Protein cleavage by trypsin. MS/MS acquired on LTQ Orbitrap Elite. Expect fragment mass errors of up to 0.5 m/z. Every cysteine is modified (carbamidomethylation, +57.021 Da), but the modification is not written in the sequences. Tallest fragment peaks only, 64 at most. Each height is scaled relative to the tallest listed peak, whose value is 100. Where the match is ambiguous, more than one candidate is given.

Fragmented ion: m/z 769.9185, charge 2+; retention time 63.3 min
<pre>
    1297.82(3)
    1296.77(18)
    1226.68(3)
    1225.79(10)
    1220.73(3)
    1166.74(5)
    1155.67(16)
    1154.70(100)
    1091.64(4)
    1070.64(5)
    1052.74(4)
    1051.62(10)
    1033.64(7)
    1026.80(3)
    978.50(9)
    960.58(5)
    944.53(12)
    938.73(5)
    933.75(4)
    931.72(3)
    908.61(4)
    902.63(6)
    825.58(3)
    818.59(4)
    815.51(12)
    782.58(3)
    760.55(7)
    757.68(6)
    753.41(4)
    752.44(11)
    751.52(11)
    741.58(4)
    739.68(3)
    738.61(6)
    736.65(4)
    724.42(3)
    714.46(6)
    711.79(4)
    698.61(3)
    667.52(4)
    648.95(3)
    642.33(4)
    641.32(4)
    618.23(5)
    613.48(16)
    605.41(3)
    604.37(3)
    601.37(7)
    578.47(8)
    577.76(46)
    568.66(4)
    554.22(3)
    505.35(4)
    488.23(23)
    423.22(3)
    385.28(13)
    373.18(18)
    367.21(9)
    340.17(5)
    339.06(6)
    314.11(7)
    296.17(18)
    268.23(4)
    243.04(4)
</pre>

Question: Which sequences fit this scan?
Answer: EIAAPLETLLDPEK (99%)

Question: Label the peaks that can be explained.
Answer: 373.18 y3 | 488.23 y4 | 601.37 y5 | 714.46 y6 | 815.51 y7 | 944.53 y8 | 1154.70 y10 | 577.76 y10++ | 1225.79 y11 | 613.48 y11++ | 1296.77 y12 | 648.95 y12++ | 243.04 b2 | 314.11 b3 | 385.28 b4 | 724.42 b7 | 825.58 b8 | 1051.62 b10 | 1166.74 b11 | 296.17 b3-H2O | 367.21 b4-H2O | 1033.64 b10-H2O | 1052.74 b10 13C | 1155.67 y10 13C | 1226.68 y11 13C | 1297.82 y12 13C

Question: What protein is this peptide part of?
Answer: ATP-dependent DEAD/H RNA helicase, putative (Tb11.02.4920, Q384W4), residues 403 to 416.

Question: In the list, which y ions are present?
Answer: y3, y4, y5, y6, y7, y8, y10, y11 and y12.

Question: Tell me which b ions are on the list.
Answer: b2, b3, b4, b7, b8, b10 and b11.